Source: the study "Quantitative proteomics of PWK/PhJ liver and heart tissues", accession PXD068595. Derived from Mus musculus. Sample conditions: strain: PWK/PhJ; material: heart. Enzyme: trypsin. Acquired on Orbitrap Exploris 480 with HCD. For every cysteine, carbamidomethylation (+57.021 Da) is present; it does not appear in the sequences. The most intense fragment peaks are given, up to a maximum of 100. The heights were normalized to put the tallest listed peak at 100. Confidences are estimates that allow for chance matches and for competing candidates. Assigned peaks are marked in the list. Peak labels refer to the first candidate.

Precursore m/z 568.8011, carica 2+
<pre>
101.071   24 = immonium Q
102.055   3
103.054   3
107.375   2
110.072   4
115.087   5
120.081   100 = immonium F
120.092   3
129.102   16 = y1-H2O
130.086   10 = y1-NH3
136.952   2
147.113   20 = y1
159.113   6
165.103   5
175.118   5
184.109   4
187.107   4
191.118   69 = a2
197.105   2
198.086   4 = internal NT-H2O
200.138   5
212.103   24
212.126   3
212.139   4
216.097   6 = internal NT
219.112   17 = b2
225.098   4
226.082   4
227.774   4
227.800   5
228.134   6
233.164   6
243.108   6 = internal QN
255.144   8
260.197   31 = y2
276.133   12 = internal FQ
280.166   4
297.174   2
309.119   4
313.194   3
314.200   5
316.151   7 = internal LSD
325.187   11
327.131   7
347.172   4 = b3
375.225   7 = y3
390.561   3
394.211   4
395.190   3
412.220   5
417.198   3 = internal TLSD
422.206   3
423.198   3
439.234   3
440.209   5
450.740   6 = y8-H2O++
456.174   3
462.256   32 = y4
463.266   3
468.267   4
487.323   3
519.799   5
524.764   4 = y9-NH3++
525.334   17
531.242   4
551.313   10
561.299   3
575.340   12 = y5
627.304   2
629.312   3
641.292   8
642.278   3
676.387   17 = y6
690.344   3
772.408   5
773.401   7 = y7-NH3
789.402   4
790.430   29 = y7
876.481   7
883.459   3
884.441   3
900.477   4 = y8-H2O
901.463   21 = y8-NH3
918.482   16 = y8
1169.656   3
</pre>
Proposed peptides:
  AFQNTLSDLK (confidence 99%)
Theoretical neutral mass: 1135.5873 Da
Precursor mass error: +0.3 ppm
Intensity explained: 63%
Bonds covered: 8 of 9